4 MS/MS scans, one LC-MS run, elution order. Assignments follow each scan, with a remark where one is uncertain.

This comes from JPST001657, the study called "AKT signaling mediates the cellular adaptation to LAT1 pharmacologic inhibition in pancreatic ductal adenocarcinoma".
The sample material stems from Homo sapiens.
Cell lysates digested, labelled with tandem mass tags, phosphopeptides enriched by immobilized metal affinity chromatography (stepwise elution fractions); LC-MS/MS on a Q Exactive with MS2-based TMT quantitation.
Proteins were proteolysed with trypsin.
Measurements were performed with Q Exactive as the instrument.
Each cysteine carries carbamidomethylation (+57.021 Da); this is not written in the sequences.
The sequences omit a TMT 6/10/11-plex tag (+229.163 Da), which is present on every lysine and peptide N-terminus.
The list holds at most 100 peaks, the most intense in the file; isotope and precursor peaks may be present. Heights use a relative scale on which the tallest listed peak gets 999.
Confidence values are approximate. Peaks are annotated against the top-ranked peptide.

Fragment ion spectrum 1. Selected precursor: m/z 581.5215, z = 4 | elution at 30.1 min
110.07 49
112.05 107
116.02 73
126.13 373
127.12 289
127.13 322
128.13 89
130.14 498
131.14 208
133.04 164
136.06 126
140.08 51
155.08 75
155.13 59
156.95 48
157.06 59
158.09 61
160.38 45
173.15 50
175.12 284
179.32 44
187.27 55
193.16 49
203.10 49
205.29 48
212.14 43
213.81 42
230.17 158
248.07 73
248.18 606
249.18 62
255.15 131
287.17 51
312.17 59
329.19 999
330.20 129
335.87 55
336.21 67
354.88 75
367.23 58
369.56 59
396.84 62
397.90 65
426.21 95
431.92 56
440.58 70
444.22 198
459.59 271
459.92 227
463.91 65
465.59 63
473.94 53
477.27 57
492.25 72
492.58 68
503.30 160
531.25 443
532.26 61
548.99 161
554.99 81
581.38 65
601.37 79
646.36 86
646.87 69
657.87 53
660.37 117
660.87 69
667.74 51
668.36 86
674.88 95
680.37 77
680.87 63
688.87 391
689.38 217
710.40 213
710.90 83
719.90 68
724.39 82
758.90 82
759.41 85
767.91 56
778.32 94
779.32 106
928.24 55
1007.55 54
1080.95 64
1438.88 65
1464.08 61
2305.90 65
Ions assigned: none
Peptide call: no peptide assigned
Measured neutral mass: 2322.057 Da

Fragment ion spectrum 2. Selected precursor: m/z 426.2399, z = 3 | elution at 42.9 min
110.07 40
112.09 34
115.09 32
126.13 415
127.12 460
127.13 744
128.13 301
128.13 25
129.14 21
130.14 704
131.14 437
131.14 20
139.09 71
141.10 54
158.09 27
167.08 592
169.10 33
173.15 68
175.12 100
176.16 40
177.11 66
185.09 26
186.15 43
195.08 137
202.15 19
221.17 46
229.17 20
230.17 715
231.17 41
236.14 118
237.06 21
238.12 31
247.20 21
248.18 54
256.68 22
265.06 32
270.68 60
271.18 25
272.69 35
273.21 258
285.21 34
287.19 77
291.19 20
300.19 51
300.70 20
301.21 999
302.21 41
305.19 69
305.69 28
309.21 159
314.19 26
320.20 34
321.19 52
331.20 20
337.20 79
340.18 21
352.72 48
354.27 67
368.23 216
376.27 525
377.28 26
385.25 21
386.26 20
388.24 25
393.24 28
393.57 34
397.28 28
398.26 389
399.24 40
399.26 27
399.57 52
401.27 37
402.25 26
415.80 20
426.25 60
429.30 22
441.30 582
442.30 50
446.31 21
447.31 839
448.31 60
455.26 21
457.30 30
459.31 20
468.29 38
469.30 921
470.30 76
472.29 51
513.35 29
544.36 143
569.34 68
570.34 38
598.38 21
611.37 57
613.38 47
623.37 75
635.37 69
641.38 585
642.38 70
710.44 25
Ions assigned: 376.27 y1 +K | 447.31 y2 +A | 544.36 y3 +P | 272.69 y3(2+) | 301.21 b1 +A | 398.26 b2 +P | 469.30 b3 +A | 429.30 y2-H2O | 613.38 y4-H3PO4 | 710.44 y5-H3PO4 | 635.37 b5-H3PO4 | 273.21 a1 | 441.30 a3 | 141.10 internal-PA-CO | 169.10 internal-PA | 237.06 internal-PS(ph)-CO | 265.06 internal-PS(ph) | 230.17 tag ion | 126.13 tag reporter | 127.12 tag reporter | 127.13 tag reporter | 128.13 tag reporter | 128.13 tag reporter | 129.14 tag reporter | 130.14 tag reporter | 131.14 tag reporter | 131.14 tag reporter | 231.17 tag ion+i | 302.21 b1+i | 377.28 y1+i | 399.26 b2+i | 442.30 a3+i | 448.31 y2+i | 470.30 b3+i
Peptide call: APAPS(ph)PAK (confidence 0.85); another sequence or form (confidence 0.15)
Measured neutral mass: 1275.698 Da; Residues whose order the peaks leave open: P4-S5

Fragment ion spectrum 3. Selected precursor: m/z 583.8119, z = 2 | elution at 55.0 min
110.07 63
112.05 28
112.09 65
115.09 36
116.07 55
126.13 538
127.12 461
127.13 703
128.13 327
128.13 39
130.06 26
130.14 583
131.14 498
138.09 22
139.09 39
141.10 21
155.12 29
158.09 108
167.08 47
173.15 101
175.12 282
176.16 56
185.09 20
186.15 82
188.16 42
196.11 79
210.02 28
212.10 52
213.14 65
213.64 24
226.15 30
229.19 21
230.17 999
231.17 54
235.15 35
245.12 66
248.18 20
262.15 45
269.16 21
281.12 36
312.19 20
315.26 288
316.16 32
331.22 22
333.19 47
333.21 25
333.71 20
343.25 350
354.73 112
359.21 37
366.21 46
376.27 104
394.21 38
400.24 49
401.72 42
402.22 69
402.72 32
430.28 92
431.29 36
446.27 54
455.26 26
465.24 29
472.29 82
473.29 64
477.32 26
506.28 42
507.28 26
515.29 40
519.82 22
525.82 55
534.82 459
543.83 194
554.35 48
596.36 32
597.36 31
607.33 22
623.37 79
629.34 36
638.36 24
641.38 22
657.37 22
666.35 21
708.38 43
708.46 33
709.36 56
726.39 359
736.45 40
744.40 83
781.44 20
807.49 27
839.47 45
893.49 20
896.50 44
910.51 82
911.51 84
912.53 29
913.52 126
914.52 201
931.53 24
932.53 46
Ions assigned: 175.12 y1 +R | 262.15 y2 +S | 333.19 y3 +A | 446.27 y4 +I | 343.25 b1 +L | 554.35 b3 +PN | 158.09 y1-NH3 | 245.12 y2-NH3 | 316.16 y3-NH3 | 515.29 y5-H3PO4 | 629.34 y6-H3PO4 | 726.39 y7-H3PO4 | 623.37 b4-H3PO4 | 736.45 b5-H3PO4 | 807.49 b6-H3PO4 | 315.26 a1 | 534.82 prec-H3PO4(2+) | 112.09 imm. R-NH3 | 230.17 tag ion | 126.13 tag reporter | 127.12 tag reporter | 127.13 tag reporter | 128.13 tag reporter | 128.13 tag reporter | 130.14 tag reporter | 131.14 tag reporter | 231.17 tag ion+i
Peptide call: LPNS(ph)IASR (confidence 0.98)
Measured neutral mass: 1165.609 Da; Residues whose order the peaks leave open: P2-N3

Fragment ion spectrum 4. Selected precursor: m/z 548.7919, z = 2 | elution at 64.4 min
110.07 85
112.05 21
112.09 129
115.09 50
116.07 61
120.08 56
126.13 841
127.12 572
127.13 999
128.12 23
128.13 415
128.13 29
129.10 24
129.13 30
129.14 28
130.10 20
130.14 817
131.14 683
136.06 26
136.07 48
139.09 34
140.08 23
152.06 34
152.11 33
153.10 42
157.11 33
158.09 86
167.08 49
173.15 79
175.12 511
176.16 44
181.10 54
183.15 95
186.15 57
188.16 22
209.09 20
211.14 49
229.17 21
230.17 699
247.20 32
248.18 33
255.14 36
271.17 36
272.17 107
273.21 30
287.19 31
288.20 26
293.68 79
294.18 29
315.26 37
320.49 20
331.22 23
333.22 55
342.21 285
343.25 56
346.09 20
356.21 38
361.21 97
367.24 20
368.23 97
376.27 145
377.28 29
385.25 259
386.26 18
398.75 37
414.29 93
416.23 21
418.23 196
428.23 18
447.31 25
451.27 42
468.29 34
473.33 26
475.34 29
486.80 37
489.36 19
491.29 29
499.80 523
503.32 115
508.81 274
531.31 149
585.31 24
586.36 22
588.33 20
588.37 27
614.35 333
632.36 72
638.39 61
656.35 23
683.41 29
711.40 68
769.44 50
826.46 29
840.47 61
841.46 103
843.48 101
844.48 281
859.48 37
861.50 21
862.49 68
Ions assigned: 175.12 y1 +R | 288.20 y2 +L | 385.25 y3 +P | 361.21 b1 +M | 418.23 b2 +G | 531.31 b3 +I | 157.11 y1-H2O | 158.09 y1-NH3 | 271.17 y2-NH3 | 367.24 y3-H2O | 368.23 y3-NH3 | 468.29 y4-H3PO4 | 638.39 y6-H3PO4 | 614.35 b4-H3PO4 | 711.40 b5-H3PO4 | 333.22 a1 | 503.32 a3 | 499.80 prec-H3PO4(2+) | 112.09 imm. R-NH3 | 230.17 tag ion | 126.13 tag reporter | 127.12 tag reporter | 127.13 tag reporter | 128.12 tag reporter | 128.13 tag reporter | 128.13 tag reporter | 129.13 tag reporter | 129.14 tag reporter | 130.14 tag reporter | 131.14 tag reporter | 386.26 y3+i
Peptide call: MGIT(ph)PLR (confidence 0.85); another sequence or form (confidence 0.15)
Measured neutral mass: 1095.569 Da; Residues whose order the peaks leave open: none